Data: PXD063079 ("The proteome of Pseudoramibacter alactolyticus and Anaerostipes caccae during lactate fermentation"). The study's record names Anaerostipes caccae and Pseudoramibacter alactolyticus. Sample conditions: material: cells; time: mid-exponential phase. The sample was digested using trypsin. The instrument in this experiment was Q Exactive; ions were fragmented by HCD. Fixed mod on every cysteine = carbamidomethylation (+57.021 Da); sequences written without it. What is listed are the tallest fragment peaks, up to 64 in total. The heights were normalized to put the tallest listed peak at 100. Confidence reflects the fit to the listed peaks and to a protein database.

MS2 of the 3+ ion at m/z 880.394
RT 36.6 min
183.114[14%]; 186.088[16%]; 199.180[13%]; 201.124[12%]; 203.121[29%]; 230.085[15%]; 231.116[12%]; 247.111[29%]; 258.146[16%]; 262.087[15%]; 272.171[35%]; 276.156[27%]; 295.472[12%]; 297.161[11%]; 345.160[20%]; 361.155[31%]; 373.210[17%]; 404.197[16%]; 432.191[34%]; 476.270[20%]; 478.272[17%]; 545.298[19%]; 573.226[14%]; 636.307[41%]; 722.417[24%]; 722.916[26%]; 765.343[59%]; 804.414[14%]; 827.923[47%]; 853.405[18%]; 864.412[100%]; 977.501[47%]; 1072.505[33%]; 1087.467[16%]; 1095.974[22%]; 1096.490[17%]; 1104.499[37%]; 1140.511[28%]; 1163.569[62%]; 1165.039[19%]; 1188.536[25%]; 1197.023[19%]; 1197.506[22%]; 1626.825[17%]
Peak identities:
| m/z | ion |
|---|---|
| 276.156 | y(2)+ |
| 476.270 | y(4)+ |
| 636.307 | y(5)+ |
| 765.343 | y(6)+ |
| 864.412 | y(7)+ |
| 977.501 | y(8)+ |
| 1163.569 | y(10)+ |
| 1104.499 | y(18)++ |
| 1197.023 | y(20)++ |
| 247.111 | b(2)+ |
| 361.155 | b(3)+ |
| 432.191 | b(4)+ |
| 258.146 | y(2)-H2O+ |
| 1095.974 | y(18)-NH3++ |
| 1165.039 | y(20)-CH4SO++ |
| 1188.536 | y(20)-NH3++ |
| 183.114 | b(2)-CH4SO+ |
| 404.197 | a(4)+ |
| 186.088 | int. NA |
| 201.124 | int. SI |
| 262.087 | int. M[Oxidation]N |
Candidate sequences: {"VM[Oxidation]NAPERM[Oxidation]EEEQGEIVECSIEK": "probable, 90%"}
Elemental formula: C106H175N29O43S3
Explained intensity: 58%
Cleavages seen: 10 of 21
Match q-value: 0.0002
Stretches of unproven order: V1-M2, P5-Q12, G13-E14, S19-I20, E21-K22